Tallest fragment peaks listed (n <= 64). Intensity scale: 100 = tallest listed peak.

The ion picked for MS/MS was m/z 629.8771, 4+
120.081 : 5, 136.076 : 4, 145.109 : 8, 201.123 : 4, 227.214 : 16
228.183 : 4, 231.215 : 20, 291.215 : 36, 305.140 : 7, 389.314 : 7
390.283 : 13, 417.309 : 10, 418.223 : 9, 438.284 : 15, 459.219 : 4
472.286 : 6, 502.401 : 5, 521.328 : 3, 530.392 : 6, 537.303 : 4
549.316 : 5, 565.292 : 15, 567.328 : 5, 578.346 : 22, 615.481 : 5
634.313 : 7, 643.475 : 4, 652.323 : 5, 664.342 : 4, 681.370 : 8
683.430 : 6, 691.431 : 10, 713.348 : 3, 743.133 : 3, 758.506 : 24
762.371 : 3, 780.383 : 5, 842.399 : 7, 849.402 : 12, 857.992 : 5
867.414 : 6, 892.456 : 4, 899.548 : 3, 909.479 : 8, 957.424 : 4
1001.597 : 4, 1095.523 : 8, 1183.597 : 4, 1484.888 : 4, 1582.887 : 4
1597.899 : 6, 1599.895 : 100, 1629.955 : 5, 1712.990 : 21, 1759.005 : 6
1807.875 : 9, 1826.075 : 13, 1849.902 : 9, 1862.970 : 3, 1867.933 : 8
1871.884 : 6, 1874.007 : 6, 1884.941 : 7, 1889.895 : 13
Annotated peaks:
m/z 291.215: y1 +K[iTRAQ4plex]
m/z 390.283: y2 +V
m/z 521.328: y3 +M
m/z 578.346: y4 +G
m/z 691.431: y5 +I
m/z 1629.955: y14
m/z 1759.005: y15 +E
m/z 1874.007: y16 +D
m/z 417.309: b1 +[iTRAQ4plex]-K[iTRAQ4plex]
m/z 530.392: b2 +I
m/z 643.475: b3 +I
m/z 758.506: b4 +D
m/z 1001.597: b7 +EGG
m/z 1484.888: b11
m/z 1599.895: b12 +D
m/z 1712.990: b13 +I
m/z 1826.075: b14 +I
m/z 1582.887: b12-NH3
m/z 389.314: a1
m/z 502.401: a2
m/z 615.481: a3
m/z 145.109: whole tag
Peptide: [iTRAQ4plex]-K[iTRAQ4plex]IIDEGGLVRDDIIIGMVK[iTRAQ4plex], 99%
Theoretical neutral mass: 2515.4773 Da | Bond coverage: 14 of 18 | Source protein: Adenylate kinase (adk, P49979) | Organism: Neisseria gonorrhoeae | Neutral mass: 2515.479 Da | Residues whose order the peaks leave open: L8-D11
Likely co-fragmented peptide: [iTRAQ4plex]-C[Carbamidomethyl]LFSQSIDLNEFK[iTRAQ4plex] [z=3] - b2 418.223, y2 438.284, b3 565.292, y3 567.328, b4 652.323, y4 681.370, b5 780.383, b6 867.414, y6 909.479

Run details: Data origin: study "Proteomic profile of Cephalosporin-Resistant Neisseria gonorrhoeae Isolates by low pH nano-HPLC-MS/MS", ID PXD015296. organism=Neisseria gonorrhoeae. Recorded for this sample: material: cells; medium: GC agar; time: 20 h growth; extract: whole-cell lysate, tryptic peptides; itraq channels: reference strain ATCC 49226 (114) and three cephalosporin-resistant clinical isolates (115, 116, 117). The enzyme used for digestion was trypsin. Tandem mass spectra were obtained on Q Exactive.